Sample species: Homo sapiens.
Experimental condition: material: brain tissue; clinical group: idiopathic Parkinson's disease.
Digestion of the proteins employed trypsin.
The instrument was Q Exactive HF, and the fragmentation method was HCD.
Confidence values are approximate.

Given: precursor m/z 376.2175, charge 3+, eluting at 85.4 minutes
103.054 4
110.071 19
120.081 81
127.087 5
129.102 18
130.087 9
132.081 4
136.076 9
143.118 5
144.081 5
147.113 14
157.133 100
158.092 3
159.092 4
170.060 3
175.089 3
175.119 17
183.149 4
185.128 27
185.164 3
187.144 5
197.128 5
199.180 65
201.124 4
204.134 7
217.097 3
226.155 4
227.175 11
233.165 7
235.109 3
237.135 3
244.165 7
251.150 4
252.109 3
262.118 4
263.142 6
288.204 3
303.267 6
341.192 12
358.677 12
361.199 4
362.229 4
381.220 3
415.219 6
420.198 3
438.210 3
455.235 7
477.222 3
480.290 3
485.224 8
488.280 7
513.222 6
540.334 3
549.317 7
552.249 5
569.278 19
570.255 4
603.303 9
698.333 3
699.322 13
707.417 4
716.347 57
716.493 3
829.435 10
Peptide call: AILIFNNHGK, 0.90; else ILAFHQELR, 0.05
Different peptides fit this precursor.
Modifications: none; Elemental formula: C52H83N15O13; Theoretical neutral mass: 1125.6295 Da; Precursor error: +1.1 ppm; Neutral mass: 1125.631 Da
Peak annotations under the best match: 110.071 (H immonium), 120.081 (F immonium), 129.102 (y1-H2O+), 130.087 (y1-NH3+), 147.113 (y1+), 157.133 (a2+), 185.128 (b2+), 199.180 (internal IL-CO), 204.134 (y2+), 227.175 (internal IL), 252.109 (internal NH), 262.118 (internal FN), 341.192 (y3+), 358.677 (y6++), 415.219 (y7++), 438.210 (y4-NH3+), 455.235 (y4+), 513.222 (internal FNNH), 552.249 (y5-NH3+), 569.278 (y5+), 699.322 (y6-NH3+), 716.347 (y6+), 829.435 (y7+)